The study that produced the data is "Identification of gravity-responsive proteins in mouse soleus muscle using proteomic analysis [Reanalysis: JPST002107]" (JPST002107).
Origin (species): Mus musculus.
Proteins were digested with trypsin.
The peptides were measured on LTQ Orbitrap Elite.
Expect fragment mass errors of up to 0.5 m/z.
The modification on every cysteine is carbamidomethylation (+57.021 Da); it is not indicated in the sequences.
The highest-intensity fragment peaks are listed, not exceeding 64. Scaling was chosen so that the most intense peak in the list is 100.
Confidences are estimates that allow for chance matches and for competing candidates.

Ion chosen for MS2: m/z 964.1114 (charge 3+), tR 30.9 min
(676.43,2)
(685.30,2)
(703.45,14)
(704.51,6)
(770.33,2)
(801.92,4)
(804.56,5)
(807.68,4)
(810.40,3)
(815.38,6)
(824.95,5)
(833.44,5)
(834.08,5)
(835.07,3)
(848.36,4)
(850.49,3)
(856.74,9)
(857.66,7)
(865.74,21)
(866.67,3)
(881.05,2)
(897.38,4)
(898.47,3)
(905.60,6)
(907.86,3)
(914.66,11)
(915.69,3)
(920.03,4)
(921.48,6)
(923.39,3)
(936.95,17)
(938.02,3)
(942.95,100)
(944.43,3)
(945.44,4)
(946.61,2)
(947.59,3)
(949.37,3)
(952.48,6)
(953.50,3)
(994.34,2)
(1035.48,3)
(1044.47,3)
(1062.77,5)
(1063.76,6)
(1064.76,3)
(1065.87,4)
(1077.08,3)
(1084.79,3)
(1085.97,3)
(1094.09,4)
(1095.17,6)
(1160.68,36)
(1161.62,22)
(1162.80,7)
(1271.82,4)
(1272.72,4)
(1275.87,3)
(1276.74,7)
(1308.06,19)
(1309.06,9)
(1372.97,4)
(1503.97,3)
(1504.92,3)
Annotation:
703.45: y7
804.56: y8
1503.97: y15
1308.06: b25^2
865.74: y17^2 or b15^2
914.66: y18^2 or b16^2
1160.68: y12 or b10
704.51: y7 13C
1504.92: y15 13C
Peptide candidates:
1) [Carbamyl]-M[Oxidation]EEGGRDKTPVQSQQPSATTPSGADEK, probability 0.25
2) M[Oxidation]EEGGRDK[Carbamyl]TPVQSQQPSATTPSGADEK, probability 0.10
The fragments leave the site open.
Observed mass: 2889.312 Da